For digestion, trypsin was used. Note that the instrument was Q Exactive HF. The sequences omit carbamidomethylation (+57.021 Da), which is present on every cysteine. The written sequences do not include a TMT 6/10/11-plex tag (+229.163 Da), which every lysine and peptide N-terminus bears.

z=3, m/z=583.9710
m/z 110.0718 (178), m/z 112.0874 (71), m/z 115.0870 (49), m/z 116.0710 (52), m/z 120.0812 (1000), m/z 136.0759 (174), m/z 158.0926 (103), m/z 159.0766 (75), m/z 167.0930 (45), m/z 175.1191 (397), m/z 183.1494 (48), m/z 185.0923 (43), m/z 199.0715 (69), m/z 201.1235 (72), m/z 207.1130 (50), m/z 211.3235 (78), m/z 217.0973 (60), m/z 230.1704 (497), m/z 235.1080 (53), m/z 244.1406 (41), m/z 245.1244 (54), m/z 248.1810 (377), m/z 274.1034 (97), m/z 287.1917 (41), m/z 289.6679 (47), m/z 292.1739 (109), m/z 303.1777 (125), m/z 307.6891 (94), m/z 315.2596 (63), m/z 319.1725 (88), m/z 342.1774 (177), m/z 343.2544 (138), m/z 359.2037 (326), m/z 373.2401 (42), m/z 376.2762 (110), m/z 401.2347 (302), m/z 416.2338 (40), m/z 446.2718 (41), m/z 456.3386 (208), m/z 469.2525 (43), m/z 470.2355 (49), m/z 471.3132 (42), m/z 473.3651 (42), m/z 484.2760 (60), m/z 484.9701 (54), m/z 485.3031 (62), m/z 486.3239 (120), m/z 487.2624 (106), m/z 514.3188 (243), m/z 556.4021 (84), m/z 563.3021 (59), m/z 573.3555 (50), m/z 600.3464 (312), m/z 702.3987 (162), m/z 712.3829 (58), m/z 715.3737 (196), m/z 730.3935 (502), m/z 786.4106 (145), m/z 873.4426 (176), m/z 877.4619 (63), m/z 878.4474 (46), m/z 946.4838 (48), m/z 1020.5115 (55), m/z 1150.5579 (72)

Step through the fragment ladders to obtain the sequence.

Precursor: m/z 583.9710; charge: 3+; neutral mass: 1748.891 Da.

Reading the y ions from the C-terminus, with water plus a proton (19.018) as the start:
y1 175.1191: +156.1013 = R
y3 359.2037: +184.0846 = a gap, perhaps P + S
y4 487.2624: +128.0587 = Q
y5 600.3464: +113.0840 = L/I
y6 715.3737: +115.0273 = D
y7 786.4106: +71.0369 = A
y8 873.4426: +87.0320 = S
y9 1020.5115: +147.0689 = F
Intact peptide (MH+) less the final y ion: 729.39 = a stretch that the mass alone does not identify

b series, N-terminal end first, starting from the mass of a proton (1.007):
b1 287.1917: +286.1844 = G with the terminal +229.16
b2 401.2347: +114.0430 = N
b3 514.3188: +113.0841 = L/I
b5 730.3935: +216.0747 = a gap, perhaps D + T, or E + S
b6 877.4619: +147.0684 = F
b? 1150.5579: +273.0960 = a gap, perhaps C(+57.02) + L/I, or S + W

These singly charged ions give only part of the sequence: GNL[gap 216.0747]FSADLQ[gap 184.0846]R. Read L as L or I.

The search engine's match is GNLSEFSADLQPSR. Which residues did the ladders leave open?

The gap of 216.0747 is SE, calculated 216.075.
The gap of 184.0846 is PS, calculated 184.085.
Calculated mass 1748.890 Da; observed 1748.891 Da.

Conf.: almost certain
Peak identities: {"R-NH3 immonium": 112.09, "F immonium": 120.08, "y1-NH3": 158.09, "internal SA": 159.08, "y1": 175.12, "internal PS": 185.09, "internal LS": 201.12, "internal FS-CO": 207.11, "internal FS-H2O": 217.10, "intact tag": 230.17, "internal FS": 235.11, "y2-H2O": 244.14, "y2-NH3": 245.12, "internal SAD": 274.10, "b1": 287.19, "y3-NH3": 342.18, "y3": 359.20, "a2": 373.24, "b2": 401.23, "y4-H2O": 469.25, "y4-NH3": 470.24, "a3": 486.32, "y4": 487.26, "b3": 514.32, "y5": 600.35, "a5": 702.40, "b5-H2O": 712.38, "y6": 715.37, "b5": 730.39, "y7": 786.41, "y8": 873.44, "b6": 877.46, "b7-H2O": 946.48, "y9": 1020.51, "b9": 1150.56}